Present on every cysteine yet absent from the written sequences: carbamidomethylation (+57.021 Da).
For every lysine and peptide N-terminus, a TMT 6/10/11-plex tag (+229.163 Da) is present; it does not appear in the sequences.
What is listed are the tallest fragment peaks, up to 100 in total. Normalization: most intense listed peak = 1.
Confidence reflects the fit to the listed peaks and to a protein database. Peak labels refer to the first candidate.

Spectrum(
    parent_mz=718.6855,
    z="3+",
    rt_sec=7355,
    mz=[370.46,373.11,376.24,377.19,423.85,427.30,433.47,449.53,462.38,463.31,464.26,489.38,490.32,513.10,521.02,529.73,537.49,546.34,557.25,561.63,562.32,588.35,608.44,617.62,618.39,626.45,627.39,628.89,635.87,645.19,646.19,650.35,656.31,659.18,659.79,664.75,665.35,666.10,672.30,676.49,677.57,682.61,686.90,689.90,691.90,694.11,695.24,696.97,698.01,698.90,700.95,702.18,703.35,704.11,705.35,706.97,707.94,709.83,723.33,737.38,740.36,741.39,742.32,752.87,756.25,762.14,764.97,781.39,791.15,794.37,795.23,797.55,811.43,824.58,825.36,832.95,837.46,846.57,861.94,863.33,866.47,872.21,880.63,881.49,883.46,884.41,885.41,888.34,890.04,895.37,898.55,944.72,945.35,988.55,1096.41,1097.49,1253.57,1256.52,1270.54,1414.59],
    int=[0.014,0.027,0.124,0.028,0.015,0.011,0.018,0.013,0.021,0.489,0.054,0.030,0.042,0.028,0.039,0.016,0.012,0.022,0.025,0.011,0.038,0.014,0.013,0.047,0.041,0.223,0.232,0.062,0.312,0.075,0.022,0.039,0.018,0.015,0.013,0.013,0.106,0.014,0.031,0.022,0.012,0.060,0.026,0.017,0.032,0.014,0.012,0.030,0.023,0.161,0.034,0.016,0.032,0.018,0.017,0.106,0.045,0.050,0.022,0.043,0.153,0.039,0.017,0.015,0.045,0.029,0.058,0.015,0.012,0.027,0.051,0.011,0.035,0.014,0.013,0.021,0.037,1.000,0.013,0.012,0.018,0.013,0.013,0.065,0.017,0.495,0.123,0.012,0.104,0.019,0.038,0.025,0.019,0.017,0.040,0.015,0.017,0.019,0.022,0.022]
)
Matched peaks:
376.24	y1+ +K
463.31	y2+ +S
626.45	y3+ +Y
740.36	y4+ +N
811.43	y5+ +A
898.55	y6+ +S
1270.54	y9+ +PDC
635.87	y9++
832.95	y12++ +CSF
490.32	b2+ +FI
650.35	b3+ +C
737.38	b4+ +S
884.41	b5+ +F
628.89	b8++ +PDC
672.30	b9++ +S
1414.59	b10+ +A
764.97	b11++ +N
846.57	b12++ +Y
890.04	b13++ +S
723.33	y4-NH3+
794.37	y5-NH3+
698.90	b10-H2O++
462.38	a2+
464.26	y2+ isotope
741.39	y4+ isotope
885.41	b5+ isotope
Call: FICSFPDCSANYSK
Reliability: confident
Other possibilities: none
Calculated mass: 2153.0327 Da | Share of listed intensity explained: 64% | Cleavages seen: 10 of 13 | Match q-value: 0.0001 | Protein match: Transcription factor IIIA (GTF3A, Q92664) | Protein positions: 40-53 | Species: Homo sapiens | Residues the ladder does not order: F1-I2, P6-C8

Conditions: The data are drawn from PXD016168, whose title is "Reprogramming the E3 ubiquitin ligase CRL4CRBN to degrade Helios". The analysed material came from Homo sapiens. Digestion was done with trypsin. Precursors were fragmented using CID; instrument: Orbitrap Fusion Lumos. Low-resolution MS/MS; allow 0.5 m/z on fragment masses.